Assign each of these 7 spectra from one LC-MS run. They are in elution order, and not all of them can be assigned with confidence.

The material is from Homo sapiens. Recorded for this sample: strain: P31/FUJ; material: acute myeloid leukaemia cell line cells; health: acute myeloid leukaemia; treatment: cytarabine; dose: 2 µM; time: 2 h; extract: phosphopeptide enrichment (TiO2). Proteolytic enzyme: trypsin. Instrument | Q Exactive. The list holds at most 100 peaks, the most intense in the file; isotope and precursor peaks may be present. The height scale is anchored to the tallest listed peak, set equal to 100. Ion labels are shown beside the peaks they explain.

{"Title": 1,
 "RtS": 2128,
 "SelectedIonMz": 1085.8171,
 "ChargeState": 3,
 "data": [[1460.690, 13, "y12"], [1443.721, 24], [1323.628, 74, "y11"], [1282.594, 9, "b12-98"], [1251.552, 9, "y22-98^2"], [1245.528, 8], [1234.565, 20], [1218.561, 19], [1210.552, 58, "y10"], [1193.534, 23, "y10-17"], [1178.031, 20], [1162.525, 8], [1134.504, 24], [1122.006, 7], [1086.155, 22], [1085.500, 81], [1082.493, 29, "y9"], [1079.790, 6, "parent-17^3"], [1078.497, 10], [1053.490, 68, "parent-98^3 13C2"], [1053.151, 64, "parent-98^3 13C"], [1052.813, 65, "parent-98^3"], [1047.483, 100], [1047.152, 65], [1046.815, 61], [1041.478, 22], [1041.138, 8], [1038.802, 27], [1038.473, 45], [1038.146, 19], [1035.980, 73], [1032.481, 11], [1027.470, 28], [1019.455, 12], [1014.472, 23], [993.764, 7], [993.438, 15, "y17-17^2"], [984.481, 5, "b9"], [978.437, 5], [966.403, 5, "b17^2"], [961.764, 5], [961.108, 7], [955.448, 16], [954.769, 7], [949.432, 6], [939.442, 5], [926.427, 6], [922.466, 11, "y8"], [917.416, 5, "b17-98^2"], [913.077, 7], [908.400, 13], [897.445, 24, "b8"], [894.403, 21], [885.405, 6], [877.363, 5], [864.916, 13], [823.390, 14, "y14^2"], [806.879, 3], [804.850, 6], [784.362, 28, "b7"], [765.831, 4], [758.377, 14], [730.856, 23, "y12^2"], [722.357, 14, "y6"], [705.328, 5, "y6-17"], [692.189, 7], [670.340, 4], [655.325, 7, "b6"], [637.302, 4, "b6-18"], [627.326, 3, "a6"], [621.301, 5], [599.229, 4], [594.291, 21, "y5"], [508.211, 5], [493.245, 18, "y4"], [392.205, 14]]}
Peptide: YISGPHELSTS[Phospho]QNDNAHLQC[Carbamidomethyl]SLQTTMNK at M+1 - tentative, 50%; alternatively YISGPHELST[Phospho]SQNDNAHLQC[Carbamidomethyl]SLQTTMNK at M+1 - speculative, 35%; alternatively YISGPHELS[Phospho]TSQNDNAHLQC[Carbamidomethyl]SLQTTMNK at M+1 - speculative, 10%
Localization is not certain.
Observed mass: 3254.429 Da (M+1 peak)

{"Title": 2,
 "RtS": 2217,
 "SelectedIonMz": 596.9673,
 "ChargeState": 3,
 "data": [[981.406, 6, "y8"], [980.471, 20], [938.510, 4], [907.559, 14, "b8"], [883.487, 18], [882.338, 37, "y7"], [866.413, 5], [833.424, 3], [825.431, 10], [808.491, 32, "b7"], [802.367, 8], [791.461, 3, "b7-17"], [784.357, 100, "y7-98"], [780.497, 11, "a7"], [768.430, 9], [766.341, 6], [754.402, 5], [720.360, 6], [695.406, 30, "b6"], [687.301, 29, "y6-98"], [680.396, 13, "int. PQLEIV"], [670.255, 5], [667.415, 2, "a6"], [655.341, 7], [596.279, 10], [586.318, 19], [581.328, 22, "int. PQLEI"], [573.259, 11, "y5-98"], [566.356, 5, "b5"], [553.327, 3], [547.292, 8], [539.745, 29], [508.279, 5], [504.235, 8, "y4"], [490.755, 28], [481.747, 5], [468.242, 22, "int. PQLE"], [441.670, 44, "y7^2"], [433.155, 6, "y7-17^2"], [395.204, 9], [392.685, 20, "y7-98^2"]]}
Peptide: KVPQLEIVPNS[Phospho]AEER - firm, 99%
Mass error: -1.0 ppm | Observed mass: 1787.880 Da

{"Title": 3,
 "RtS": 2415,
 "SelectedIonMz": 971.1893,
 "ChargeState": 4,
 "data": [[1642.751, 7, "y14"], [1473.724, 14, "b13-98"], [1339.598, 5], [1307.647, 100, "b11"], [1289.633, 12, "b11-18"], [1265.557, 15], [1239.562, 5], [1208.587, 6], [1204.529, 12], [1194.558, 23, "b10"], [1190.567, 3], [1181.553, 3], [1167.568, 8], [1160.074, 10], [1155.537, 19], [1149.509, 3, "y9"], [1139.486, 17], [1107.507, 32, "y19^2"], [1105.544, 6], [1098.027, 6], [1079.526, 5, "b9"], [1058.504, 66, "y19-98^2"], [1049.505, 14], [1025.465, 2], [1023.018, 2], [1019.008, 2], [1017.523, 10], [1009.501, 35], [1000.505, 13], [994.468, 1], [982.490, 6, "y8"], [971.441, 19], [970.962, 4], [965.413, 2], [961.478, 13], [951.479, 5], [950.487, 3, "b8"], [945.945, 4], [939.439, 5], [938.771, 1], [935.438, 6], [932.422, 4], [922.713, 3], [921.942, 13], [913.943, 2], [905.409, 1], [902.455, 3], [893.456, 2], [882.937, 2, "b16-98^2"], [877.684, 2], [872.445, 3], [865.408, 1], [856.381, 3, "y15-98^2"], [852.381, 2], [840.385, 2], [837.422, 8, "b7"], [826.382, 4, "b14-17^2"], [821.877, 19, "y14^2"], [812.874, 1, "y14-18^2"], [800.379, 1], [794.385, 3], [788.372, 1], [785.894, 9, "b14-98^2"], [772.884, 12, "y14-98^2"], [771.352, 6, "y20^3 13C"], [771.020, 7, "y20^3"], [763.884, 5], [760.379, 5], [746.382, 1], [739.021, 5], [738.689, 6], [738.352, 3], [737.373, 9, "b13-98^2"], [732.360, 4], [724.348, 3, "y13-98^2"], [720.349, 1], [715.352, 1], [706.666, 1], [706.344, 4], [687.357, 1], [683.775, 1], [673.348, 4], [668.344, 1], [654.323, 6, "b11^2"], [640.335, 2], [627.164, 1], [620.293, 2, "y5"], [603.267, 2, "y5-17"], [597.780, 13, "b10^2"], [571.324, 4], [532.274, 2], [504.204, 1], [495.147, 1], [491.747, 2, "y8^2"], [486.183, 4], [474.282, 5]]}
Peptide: VKEVHDELEDLPS[Phospho]PPPPLS[Phospho]PPPTTS[Phospho]PHKQTEDK - fair, 80%; alternatively another sequence or form - speculative, 20%
Observed mass: 3880.728 Da

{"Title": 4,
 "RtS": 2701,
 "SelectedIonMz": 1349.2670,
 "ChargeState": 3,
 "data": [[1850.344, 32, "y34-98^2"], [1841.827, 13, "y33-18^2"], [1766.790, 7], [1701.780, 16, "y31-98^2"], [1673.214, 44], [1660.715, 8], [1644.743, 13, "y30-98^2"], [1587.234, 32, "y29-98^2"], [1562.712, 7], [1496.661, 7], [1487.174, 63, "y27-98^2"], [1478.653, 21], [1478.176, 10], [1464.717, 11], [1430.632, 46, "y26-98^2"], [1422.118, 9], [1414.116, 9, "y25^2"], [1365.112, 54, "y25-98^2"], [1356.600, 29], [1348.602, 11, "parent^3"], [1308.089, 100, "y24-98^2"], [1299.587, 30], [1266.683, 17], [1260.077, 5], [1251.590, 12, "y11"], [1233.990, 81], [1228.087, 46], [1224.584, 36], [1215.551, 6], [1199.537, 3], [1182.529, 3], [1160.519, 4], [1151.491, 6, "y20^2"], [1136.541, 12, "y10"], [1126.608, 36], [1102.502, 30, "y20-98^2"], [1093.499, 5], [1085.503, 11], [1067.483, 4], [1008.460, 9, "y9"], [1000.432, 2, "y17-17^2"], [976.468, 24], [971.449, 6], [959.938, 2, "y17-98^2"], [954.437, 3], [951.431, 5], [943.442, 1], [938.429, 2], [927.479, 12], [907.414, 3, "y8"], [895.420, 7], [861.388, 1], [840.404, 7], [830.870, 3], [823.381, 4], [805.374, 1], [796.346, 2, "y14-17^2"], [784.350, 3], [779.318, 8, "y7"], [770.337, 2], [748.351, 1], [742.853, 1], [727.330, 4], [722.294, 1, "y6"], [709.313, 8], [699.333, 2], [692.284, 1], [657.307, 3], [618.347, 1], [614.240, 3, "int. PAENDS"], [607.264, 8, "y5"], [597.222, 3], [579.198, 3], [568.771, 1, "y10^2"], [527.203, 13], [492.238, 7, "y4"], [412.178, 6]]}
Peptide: FVPAENDSILMNPAQDGEVQLS[Phospho]QNDDKTKGDDTDTR at M+2 - good, 95%
Observed mass: 4044.779 Da (M+2 peak)

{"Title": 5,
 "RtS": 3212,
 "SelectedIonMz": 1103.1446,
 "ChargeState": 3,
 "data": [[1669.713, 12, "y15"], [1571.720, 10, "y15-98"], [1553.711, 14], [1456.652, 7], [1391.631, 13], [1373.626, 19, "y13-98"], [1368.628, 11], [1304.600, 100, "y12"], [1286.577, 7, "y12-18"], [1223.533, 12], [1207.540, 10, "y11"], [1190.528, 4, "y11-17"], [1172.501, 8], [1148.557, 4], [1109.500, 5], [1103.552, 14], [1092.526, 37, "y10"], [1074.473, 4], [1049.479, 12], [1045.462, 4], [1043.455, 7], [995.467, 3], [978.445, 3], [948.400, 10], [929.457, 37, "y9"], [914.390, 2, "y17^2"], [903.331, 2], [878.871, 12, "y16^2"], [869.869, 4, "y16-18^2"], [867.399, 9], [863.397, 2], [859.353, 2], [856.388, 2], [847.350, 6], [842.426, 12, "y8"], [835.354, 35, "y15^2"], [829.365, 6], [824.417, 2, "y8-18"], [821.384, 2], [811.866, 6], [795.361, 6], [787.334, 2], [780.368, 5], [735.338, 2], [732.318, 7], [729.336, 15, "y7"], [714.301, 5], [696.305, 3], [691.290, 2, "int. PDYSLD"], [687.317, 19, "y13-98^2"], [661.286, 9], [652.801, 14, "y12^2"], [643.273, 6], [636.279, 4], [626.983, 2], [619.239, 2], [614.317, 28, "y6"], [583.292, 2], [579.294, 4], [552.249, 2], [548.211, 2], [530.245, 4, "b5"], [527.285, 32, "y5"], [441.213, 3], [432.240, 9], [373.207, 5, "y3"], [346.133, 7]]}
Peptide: ALSEEM[Oxidation]ADTLEEGSASPTS[Phospho]PDYSLDSPGPEK at M+1 - fair, 80%; alternatively ALSEEM[Oxidation]ADTLEEGSASPT[Phospho]SPDYSLDSPGPEK at M+1 - speculative, 5%; alternatively another sequence or form - speculative, 15%
Localization is not certain.
Observed mass: 3306.412 Da (M+1 peak)

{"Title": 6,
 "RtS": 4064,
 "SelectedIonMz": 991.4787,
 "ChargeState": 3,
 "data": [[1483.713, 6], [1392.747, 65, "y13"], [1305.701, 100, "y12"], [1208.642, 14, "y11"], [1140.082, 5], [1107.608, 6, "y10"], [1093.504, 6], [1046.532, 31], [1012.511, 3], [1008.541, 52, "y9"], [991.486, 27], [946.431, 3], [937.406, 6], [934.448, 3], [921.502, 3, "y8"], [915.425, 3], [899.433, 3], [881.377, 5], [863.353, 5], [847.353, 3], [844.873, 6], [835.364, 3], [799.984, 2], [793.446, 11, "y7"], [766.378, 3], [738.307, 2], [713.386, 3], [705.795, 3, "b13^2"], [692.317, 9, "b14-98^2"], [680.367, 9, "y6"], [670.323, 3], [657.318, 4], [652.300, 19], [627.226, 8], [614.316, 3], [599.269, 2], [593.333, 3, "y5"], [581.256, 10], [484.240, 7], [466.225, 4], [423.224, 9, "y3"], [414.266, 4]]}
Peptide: NGS[Phospho]TEALDKLDADAVSPTVSQLSAVFEK - tentative, 50%; alternatively NGST[Phospho]EALDKLDADAVSPTVSQLSAVFEK - tentative, 40%
Localization is not certain.
Observed mass: 2971.414 Da

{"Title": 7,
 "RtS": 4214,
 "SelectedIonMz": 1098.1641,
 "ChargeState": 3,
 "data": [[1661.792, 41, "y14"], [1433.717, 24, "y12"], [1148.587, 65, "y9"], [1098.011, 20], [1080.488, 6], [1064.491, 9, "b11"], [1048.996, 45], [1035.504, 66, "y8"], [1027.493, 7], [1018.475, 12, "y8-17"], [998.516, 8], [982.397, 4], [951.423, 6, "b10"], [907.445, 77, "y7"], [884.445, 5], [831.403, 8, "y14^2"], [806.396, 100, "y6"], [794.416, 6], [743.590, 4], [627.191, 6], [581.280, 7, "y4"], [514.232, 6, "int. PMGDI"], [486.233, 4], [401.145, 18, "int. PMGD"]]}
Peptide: VASSSSGNNFLSGS[Phospho]PASPMGDILQTPQFQMR at M+1 - tentative, 45%; alternatively VASSSSGNNFLSGSPAS[Phospho]PMGDILQTPQFQMR at M+1 - speculative, 30%; alternatively VASSSSGNNFLS[Phospho]GSPASPMGDILQTPQFQMR at M+1 - speculative, 5%; alternatively another sequence or form - speculative, 20%
Localization is not certain.
Observed mass: 3291.470 Da (M+1 peak)